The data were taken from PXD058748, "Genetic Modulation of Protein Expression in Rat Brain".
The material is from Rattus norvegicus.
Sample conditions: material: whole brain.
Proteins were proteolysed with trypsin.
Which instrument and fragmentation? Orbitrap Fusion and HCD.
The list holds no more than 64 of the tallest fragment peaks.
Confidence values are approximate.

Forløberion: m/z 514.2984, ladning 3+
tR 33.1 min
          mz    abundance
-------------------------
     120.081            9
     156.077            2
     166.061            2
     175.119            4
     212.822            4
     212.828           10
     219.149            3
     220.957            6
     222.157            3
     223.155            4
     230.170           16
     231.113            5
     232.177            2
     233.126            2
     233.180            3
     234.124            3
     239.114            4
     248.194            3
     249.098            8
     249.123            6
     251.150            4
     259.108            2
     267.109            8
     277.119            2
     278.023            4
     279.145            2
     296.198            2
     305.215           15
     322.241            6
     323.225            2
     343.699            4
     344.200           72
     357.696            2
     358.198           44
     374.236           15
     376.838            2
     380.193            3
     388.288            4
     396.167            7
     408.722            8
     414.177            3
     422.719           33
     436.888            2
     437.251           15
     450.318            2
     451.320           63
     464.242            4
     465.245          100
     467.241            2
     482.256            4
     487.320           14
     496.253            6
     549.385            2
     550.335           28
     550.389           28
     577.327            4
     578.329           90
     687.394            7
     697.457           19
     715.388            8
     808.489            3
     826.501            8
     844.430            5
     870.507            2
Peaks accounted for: {"120.081": "immonium F", "223.155": "internal-LH-CO", "239.114": "internal-HE-CO", "249.098": "internal-HE-H2O", "249.123": "internal-EF-CO", "251.150": "internal-LH", "259.108": "internal-EF-H2O", "267.109": "internal-HE", "277.119": "internal-EF", "305.215": "intact tag", "358.198": "b3++", "380.193": "internal-LHE", "396.167": "internal-HEF-H2O", "414.177": "internal-HEF", "422.719": "b4++", "437.251": "a1+", "451.320": "y1+", "465.245": "b1+", "496.253": "b5++", "550.335": "a2+", "550.389": "y2+", "578.329": "b2+", "687.394": "a3+", "697.457": "y3+", "715.388": "b3+", "808.489": "y4-H2O+", "826.501": "y4+", "844.430": "b4+"}
Possible identities:
#1 (tmtpro)-C(cam)LHEFVK(tmtpro)	0.99
Modified residues: a TMTpro tag on the N-terminus, carbamidomethylation on C1 and a TMTpro tag on K7
Calculated mass: 1539.8729 Da
Error: +0.3 ppm
Matched intensity: 70%
Backbone bonds with an ion: 6 of 6
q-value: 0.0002
Protein: Endophilin-B2 (Sh3glb2, Q5PPJ9)
Species: Rattus norvegicus
Residues the ladder does not order: none